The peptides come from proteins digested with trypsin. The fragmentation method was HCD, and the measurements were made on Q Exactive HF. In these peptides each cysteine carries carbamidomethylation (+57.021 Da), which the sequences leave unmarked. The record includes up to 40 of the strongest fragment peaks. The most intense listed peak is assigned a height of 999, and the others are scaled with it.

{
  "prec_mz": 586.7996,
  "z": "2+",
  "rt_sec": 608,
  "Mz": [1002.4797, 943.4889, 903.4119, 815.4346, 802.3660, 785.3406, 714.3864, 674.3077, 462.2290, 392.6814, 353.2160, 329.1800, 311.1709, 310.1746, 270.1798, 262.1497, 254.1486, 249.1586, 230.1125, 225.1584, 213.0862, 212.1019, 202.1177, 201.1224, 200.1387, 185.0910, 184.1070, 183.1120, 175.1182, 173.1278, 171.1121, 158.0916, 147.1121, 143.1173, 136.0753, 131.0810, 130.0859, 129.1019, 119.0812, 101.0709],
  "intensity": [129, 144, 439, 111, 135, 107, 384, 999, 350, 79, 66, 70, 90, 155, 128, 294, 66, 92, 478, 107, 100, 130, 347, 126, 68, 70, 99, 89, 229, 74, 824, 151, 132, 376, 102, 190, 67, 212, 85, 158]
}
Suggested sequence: VAVTQPDAESR, 0.99
Calculated monoisotopic mass: 1171.5833 Da
Precursor error: +1.1 ppm
Explained intensity: 75%
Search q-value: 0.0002
Measured neutral mass: 1171.585 Da
Residues whose order the peaks leave open: V1-A2, P6-D7, A8-E9
Peak assignments: y6 674.3077, b2 171.1121, internal TQ 230.1125, y8 903.4119, a2 143.1173, y4 462.2290, internal TQ-CO 202.1177, y2 262.1497, y1 175.1182, immonium Q 101.0709, y1-NH3 158.0916, y7 802.3660, internal TQ-H2O 212.1019, y9 1002.4797, b3 270.1798, internal VT 201.1224, y7-NH3 785.3406, internal PD 213.0862, internal VTQ-H2O 311.1709, internal VT-H2O 183.1120, y7-H2O^2 392.6814, internal VT-CO 173.1278, internal PD-CO 185.0910, internal VTQ 329.1800, b4-H2O 353.2160